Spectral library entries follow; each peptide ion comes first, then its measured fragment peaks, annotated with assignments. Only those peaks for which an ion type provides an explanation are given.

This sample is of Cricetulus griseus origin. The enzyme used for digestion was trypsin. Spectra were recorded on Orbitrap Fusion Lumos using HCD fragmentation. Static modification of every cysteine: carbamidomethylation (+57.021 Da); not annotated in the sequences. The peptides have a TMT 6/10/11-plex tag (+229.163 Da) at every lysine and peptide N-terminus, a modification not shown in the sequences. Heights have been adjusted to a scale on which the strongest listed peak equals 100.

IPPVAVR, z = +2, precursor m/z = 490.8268
158.092(4) (y(1)-NH3)
175.119(25) (y(1))
230.170(100) (tag ion)
257.161(3) (y(2)-NH3)
268.166(3) (internal-PVA)
271.177(1) (y(5)^2)
274.188(2) (y(2))
294.182(6) (internal-PPV)
315.260(31) (a(1))
319.703(1) (y(6)^2)
328.198(2) (y(3)-NH3)
343.255(30) (b(1))
345.225(2) (y(3))
365.219(11) (internal-PPVA)
367.232(2) (internal-PVAV)
440.308(2) (b(2))
444.294(1) (y(4))
464.287(5) (internal-PPVAV)
482.319(3) (precursor-NH3^2)
524.320(1) (y(5)-NH3)
541.347(5) (y(5))
608.434(1) (a(4))
621.374(6) (y(6)-NH3)
636.429(4) (b(4))
638.399(30) (y(6))
707.466(4) (b(5))
Conf.: firm

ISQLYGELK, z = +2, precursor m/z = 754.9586
136.076(3) (imm(Y))
216.098(6) (internal-SQ)
230.171(100) (tag ion)
311.172(1) (internal-SQL-H2O)
315.260(29) (a(1))
329.183(4) (internal-SQL)
343.255(30) (b(1))
350.136(2) (internal-YGE)
376.277(33) (y(1))
402.292(3) (a(2))
412.276(3) (b(2)-H2O)
430.287(18) (b(2))
463.219(1) (internal-LYGE)
489.361(24) (y(2))
530.352(12) (a(3))
540.336(7) (b(3)-H2O)
558.346(39) (b(3))
600.393(3) (y(3)-H2O)
618.404(7) (y(3))
643.435(12) (a(4))
657.414(1) (y(4)-H2O)
671.430(30) (b(4))
675.425(30) (y(4))
745.955(4) (precursor-H2O^2)
746.447(4) (precursor-NH3^2)
806.499(6) (a(5))
820.478(1) (y(5)-H2O)
834.494(18) (b(5))
838.489(33) (y(5))
891.516(11) (b(6))
951.573(16) (y(6))
992.563(9) (a(7))
1003.533(1) (b(7)-NH3)
1020.558(25) (b(7))
1061.620(1) (y(7)-H2O)
1062.605(4) (y(7)-NH3)
1079.631(6) (y(7))
1105.646(2) (a(8))
1133.642(8) (b(8))
1148.652(3) (y(8)-H2O)
1166.663(32) (y(8))
Conf.: firm

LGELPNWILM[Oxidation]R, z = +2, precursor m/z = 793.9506
158.092(3) (y(1)-NH3)
159.092(18) (imm(W))
175.119(16) (y(1))
230.170(42) (tag ion)
258.156(2) (y(2)-CH4SO)
315.259(13) (a(1))
343.254(14) (b(1))
371.241(2) (y(3)-CH4SO)
398.182(9) (internal-PNW)
400.276(3) (b(2))
484.324(2) (y(4)-CH4SO)
501.323(9) (a(3))
511.266(7) (internal-LPNW)
529.318(30) (b(3))
614.407(7) (a(4))
642.402(41) (b(4))
670.402(2) (y(5)-CH4SO)
761.950(100) (precursor-CH4SO^2)
825.503(4) (a(6))
853.498(30) (b(6))
881.499(22) (y(7)-CH4SO)
994.582(19) (y(8)-CH4SO)
1011.581(14) (a(7))
1039.577(22) (b(7))
1124.667(7) (a(8))
1152.663(9) (b(8))
1180.646(22) (y(10)-CH4SO)
1265.747(3) (b(9))
Conf.: firm

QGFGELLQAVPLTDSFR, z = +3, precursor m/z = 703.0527
120.081(5) (imm(F))
158.093(2) (y(1)-NH3)
172.108(2) (internal-QA-CO)
175.119(10) (y(1))
183.149(11) (internal-PL-CO)
187.072(4) (internal-GE)
197.129(1) (internal-VP)
199.181(2) (internal-LL-CO)
200.103(4) (internal-QA)
207.113(2) (internal-SF-CO)
211.144(6) (internal-PL)
215.139(1) (internal-LT)
217.082(1) (internal-TD)
227.176(2) (internal-LL)
230.171(11) (tag ion)
235.108(2) (internal-SF)
242.150(8) (internal-LQ)
268.166(1) (internal-AVP)
286.104(1) (internal-TDS-H2O)
294.182(1) (internal-PLT-H2O)
299.172(2) (internal-QAV)
304.115(1) (internal-TDS)
305.161(3) (y(2)-NH3)
312.192(3) (internal-PLT)
313.188(2) (internal-LQA)
322.188(2) (y(2))
330.235(1) (a(1))
358.230(6) (b(1))
391.210(1) (y(3)-H2O)
392.194(2) (y(3)-NH3)
409.220(26) (y(3))
415.251(5) (b(2))
418.220(2) (y(7)^2)
427.219(5) (internal-PLTD)
507.221(1) (y(4)-NH3)
514.252(2) (internal-PLTDS)
524.248(3) (y(4))
534.326(3) (a(3))
562.320(13) (b(3))
608.269(2) (y(5)-NH3)
619.341(13) (b(4))
625.295(11) (y(5))
661.320(1) (internal-PLTDSF)
720.389(14) (a(5))
738.379(8) (y(6))
748.384(100) (b(5))
817.422(4) (y(7)-H2O)
818.408(6) (y(7)-NH3)
833.473(10) (a(6))
835.432(85) (y(7))
843.457(2) (b(6)-H2O)
861.468(83) (b(6))
934.501(11) (y(8))
946.558(3) (a(7))
956.541(1) (b(7)-H2O)
974.552(26) (b(7))
1005.538(13) (y(9))
1074.617(1) (a(8))
1102.611(8) (b(8))
1115.587(1) (y(10)-H2O)
1116.573(3) (y(10)-NH3)
1133.596(6) (y(10))
1173.648(5) (b(9))
1246.681(1) (y(11))
Conf.: firm

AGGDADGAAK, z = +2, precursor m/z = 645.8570
230.170(59) (tag ion)
273.213(11) (a(1))
301.207(18) (b(1))
358.229(6) (b(2))
376.276(19) (y(1))
387.257(3) (a(3))
415.250(5) (b(3))
447.312(17) (y(2))
518.349(8) (y(3))
530.277(56) (b(4))
573.321(2) (a(5))
575.371(100) (y(4))
601.314(16) (b(5))
636.851(5) (precursor-H2O^2)
672.388(2) (y(5)-H2O)
673.373(3) (y(5)-NH3)
690.398(19) (y(5))
698.329(3) (b(6)-H2O)
716.341(83) (b(6))
745.365(2) (a(7))
761.435(29) (y(6))
773.362(7) (b(7))
816.403(6) (a(8))
844.399(13) (b(8))
876.462(4) (y(7))
887.444(2) (a(9))
915.438(7) (b(9))
990.505(14) (y(9))
Conf.: firm